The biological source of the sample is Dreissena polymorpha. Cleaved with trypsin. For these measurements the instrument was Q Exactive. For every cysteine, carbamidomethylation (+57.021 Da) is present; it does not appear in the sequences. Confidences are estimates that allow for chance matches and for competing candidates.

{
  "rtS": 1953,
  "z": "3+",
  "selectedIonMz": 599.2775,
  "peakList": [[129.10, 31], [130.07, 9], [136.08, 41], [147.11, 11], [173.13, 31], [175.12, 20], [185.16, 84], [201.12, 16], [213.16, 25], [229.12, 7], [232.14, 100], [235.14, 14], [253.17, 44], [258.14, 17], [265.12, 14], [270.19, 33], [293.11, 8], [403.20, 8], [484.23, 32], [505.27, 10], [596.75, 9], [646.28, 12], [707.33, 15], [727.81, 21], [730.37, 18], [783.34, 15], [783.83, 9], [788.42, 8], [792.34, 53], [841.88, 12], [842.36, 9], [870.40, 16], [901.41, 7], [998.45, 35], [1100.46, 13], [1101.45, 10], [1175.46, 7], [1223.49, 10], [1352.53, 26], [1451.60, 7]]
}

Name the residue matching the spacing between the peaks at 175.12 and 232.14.
Gap: 57.02 | Match: glycine (G) | Residue mass: 57.02

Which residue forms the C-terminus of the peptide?
Arginine (R).

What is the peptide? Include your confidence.
LVEYVCNYRDHDGR (almost certain)

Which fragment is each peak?
136.08 (immonium Y) | 175.12 (y1+) | 185.16 (a2+) | 201.12 (int. VE-CO) | 213.16 (b2+) | 229.12 (int. VE) | 232.14 (y2+) | 265.12 (int. EY-CO) | 293.11 (int. EY) | 484.23 (y4+) | 505.27 (b4+) | 596.75 (y9++) | 646.28 (y10++) | 727.81 (y11++) | 783.34 (y12-H2O++) | 783.83 (y12-NH3++) | 792.34 (y12++) | 841.88 (y13++) | 1175.46 (y9-NH3+)

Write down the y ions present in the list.
y1, y2, y4, y9, y10, y11, y12 and y13.

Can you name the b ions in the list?
b2 and b4.